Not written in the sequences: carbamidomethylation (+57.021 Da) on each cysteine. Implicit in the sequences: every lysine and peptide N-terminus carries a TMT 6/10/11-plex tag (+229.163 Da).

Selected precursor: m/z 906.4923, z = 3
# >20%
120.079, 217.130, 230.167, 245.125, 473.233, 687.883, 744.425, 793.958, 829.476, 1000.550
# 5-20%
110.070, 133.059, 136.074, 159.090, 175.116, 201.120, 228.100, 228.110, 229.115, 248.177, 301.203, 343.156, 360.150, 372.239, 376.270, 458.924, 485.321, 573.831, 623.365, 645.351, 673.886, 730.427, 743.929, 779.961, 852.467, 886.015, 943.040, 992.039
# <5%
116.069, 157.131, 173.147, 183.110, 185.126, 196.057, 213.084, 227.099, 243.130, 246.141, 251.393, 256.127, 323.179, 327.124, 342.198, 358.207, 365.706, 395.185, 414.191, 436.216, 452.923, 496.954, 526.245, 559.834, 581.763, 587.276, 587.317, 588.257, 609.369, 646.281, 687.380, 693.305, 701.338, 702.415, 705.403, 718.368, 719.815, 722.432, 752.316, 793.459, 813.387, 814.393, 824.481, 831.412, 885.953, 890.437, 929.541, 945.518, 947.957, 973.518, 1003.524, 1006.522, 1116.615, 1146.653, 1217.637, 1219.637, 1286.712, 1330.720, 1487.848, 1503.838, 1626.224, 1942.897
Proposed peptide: AAICSGKVEIVAINDPFIDLN
Match confidence: 0.99
PTMs: only the fixed ones
Monoisotopic mass: 2716.4875 Da
Precursor error: -11.9 ppm
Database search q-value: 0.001
Peptide ends: one end was not made by the enzyme
Annotation: 120.079 = imm. F; 133.059 = y1; 157.131 = int AI-CO; 185.126 = int AI; 213.084 = int DP; 217.130 = int PF-CO; 229.115 = y2-NH3; 230.167 = cleaved tag; 243.130 = int EI; 245.125 = int PF; 246.141 = y2; 301.203 = b1; 327.124 = int NDP; 342.198 = int VEI; 343.156 = y3-H2O; 358.207 = int PFI; 360.150 = int DPF; 372.239 = b2; 414.191 = int AIND; 473.233 = int DPFI; 485.321 = b3; 573.831 = b7++; 623.365 = b8++; 645.351 = b4; 687.883 = b9++; 701.338 = y6-NH3; 718.368 = y6; 744.425 = b10++; 793.958 = b11++; 829.476 = b12++; 886.015 = b13++; 943.040 = b14++; 992.039 = b15-NH3++; 1000.550 = b15++; 1146.653 = b7; 1487.848 = b10

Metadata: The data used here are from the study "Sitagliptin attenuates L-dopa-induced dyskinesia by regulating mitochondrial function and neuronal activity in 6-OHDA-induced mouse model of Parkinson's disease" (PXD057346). The sample analysed here came from Mus musculus. The sample: run type: fraction series; material: striatum; mixed conditions: vehicle + L-dopa and sitagliptin + L-dopa; fraction: fraction 07. Cleaved with trypsin. Fragmentation by HCD; spectra measured on Orbitrap Exploris 240.